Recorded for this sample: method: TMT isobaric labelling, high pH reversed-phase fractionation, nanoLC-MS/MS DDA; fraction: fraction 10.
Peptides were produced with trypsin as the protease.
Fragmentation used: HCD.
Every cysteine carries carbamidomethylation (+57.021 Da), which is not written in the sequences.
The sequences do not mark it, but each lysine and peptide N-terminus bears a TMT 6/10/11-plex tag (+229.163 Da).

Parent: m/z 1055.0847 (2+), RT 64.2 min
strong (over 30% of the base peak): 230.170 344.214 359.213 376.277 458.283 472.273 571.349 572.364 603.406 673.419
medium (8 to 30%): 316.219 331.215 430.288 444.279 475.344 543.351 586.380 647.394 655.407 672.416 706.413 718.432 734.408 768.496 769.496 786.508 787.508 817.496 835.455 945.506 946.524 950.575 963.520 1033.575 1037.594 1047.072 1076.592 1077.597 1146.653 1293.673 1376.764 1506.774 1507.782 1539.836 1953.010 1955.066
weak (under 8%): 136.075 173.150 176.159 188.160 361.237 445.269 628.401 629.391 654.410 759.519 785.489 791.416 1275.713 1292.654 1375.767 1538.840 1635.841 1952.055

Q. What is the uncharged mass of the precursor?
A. Result 2108.155 Da; calc: (m/z − 1.00728) × 2.

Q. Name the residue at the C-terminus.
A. K (lysine).

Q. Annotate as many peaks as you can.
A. 376.277 is y1; 475.344 is y2; 603.406 is y3; 718.432 is y4; 817.496 is y5; 946.524 is y6; 1033.575 is y7; 1146.653 is y8; 1375.767 is y10; 1538.840 is y11; 344.214 is b1; 472.273 is b2; 571.349 is b3; 734.408 is b4; 835.455 is b5; 963.520 is b6; 1076.592 is b7; 1292.654 is b9; 1506.774 is b11; 586.380 is y3-NH3; 945.506 is b6-H2O; 316.219 is a1; 444.279 is a2; 543.351 is a3; 706.413 is a4; 136.075 is immonium Y; 230.170 is tag ion; 1077.597 is b7 M+1; 1376.764 is y10 M+1; 1507.782 is b11 M+1; 1539.836 is y11 M+1

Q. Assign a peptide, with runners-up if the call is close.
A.
#1 NQVYTQLSEVDQVK, 99%